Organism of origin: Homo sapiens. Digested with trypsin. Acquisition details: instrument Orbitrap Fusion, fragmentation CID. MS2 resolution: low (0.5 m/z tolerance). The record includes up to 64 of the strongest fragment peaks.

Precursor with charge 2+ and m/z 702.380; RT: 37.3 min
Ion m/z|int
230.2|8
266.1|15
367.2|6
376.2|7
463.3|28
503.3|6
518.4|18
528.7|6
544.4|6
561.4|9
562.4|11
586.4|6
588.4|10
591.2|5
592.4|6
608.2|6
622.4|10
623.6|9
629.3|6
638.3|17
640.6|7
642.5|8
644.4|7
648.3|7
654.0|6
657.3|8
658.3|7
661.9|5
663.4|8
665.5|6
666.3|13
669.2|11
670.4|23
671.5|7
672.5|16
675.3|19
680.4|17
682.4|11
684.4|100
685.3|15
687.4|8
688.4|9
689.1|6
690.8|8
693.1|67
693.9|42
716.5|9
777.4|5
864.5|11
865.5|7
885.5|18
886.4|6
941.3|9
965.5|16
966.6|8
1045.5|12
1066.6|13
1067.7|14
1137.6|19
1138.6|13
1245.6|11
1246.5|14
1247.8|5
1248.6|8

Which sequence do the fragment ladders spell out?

The precursor at m/z 702.380 with charge 2+ has a neutral mass of 1402.745 Da.

y ions in order from the C-terminus, measured from water plus a proton (19.018):
y1 376.2: +357.2 = K(+229.16)
y2 463.3: +87.1 = S
y3 592.4: +129.1 = E
y? 1045.5: +453.1 = a gap that this step does not resolve
Spacing between the final y ion and MH+: 358.3 = E with the terminal +229.16

b ladder, starting at 1.007 for a proton, read from the N-terminus:
b? 588.4: +587.4 = a gap that this step does not resolve
b? 675.3: +86.9 = S
b? 941.3: +266.0 = a mass that would fit E + H
The last b ion falls 444.4 short of MH+ minus water, which corresponds to a mass that would fit K(+229.16) + S

Between the cleavages of b 588.4 and y 1045.5, by the precursor mass: 229.1 = a mass that would fit D + N, or Q + T
Between the cleavages of b 675.3 and y 592.4, by the precursor mass: 137.1 = H

Result: (tmt)-E[229.1]SHESK(tmt), incomplete where a mass is shown.

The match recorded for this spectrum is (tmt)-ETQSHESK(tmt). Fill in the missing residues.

- TQ: calculated 229.106, observed 229.1
Whole peptide: calculated 1402.746 Da, measured 1402.745.

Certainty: 99%
Labelled peaks:
* 693.1 = parent-H2O++
* 463.3 = y2
* 675.3 = b4
* 1045.5 = y7
* 588.4 = b3
* 941.3 = b6
* 657.3 = b4-H2O
* 376.2 = y1
* 592.4 = y3